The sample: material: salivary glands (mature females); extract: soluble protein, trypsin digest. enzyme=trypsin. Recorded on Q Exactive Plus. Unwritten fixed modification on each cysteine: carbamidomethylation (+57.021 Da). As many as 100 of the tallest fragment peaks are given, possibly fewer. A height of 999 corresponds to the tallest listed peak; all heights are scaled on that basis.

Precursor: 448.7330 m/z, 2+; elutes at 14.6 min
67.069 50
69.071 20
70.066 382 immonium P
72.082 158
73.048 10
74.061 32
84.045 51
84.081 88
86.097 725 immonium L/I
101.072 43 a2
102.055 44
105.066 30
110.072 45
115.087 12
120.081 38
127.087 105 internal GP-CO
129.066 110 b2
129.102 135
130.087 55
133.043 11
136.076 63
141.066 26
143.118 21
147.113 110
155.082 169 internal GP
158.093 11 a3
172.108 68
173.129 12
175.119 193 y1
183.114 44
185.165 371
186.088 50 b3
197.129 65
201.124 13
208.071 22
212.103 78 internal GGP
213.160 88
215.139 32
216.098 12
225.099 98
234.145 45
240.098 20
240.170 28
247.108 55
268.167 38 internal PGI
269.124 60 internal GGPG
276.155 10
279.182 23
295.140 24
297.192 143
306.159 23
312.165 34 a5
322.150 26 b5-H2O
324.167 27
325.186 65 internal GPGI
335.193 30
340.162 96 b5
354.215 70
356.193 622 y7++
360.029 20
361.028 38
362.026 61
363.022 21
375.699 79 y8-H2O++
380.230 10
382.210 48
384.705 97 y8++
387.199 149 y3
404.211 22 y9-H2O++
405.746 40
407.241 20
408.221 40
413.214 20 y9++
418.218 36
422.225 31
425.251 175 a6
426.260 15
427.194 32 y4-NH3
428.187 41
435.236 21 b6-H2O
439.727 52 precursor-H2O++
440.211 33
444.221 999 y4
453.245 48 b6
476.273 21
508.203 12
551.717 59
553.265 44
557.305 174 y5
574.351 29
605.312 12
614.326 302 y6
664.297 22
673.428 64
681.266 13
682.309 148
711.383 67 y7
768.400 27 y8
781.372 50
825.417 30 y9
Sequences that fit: {"AGGPGIGPDR": "high"}
Modifications: none; Theoretical neutral mass: 895.4512 Da; Share of listed intensity explained: 61%